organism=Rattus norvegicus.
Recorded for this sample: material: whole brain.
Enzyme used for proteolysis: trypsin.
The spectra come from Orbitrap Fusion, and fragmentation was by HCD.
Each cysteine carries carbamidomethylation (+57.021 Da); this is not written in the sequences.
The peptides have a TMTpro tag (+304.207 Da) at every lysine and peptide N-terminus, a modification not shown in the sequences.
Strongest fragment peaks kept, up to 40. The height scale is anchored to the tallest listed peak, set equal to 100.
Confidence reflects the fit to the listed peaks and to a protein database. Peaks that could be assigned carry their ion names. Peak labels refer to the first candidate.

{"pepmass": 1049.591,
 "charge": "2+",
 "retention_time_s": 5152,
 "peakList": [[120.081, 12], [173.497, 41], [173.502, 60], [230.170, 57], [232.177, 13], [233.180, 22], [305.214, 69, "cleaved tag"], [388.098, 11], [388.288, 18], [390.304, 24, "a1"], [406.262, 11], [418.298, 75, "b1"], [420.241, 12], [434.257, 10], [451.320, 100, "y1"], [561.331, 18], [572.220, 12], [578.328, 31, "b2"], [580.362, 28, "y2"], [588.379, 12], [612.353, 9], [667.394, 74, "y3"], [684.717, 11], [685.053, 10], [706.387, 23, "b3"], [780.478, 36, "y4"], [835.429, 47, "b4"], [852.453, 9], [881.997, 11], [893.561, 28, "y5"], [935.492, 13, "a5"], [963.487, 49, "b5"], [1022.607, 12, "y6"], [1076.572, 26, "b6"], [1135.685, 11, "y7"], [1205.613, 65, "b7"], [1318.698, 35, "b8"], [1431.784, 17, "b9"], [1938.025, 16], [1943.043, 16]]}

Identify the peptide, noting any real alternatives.
LCQEQLELLSEK - 99%

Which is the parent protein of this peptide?
Caspase activity and apoptosis inhibitor 1 (Caap1, G3V6Y7), residues 158 to 169.

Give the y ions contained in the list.
y1, y2, y3, y4, y5, y6 and y7.

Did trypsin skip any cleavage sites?
No missed cleavages.